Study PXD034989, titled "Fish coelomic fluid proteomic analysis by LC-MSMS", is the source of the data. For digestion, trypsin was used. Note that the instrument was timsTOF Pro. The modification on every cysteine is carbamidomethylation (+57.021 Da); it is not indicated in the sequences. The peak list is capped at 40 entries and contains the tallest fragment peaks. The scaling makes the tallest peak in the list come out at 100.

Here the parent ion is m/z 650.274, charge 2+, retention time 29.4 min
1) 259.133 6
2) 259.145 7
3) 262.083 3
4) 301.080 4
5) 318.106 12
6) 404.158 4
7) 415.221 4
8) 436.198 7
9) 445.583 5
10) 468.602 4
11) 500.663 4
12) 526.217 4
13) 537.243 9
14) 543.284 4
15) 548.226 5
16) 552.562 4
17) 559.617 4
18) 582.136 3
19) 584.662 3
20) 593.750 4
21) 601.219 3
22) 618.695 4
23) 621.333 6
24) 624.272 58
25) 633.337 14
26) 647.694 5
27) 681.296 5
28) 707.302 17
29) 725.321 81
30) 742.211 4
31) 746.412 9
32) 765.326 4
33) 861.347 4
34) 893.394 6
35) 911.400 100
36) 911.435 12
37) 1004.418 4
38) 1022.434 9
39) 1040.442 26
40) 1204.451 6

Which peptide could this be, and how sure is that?
AGMEWTSTCTR
Assignment confidence: 99%

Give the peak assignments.
internal-TC = 262.083; y3 = 436.198; y4 = 537.243; y5 = 624.272; y6 = 725.321; y7-H2O = 893.394; y7 = 911.400; y8-H2O = 1022.434; y8 = 1040.442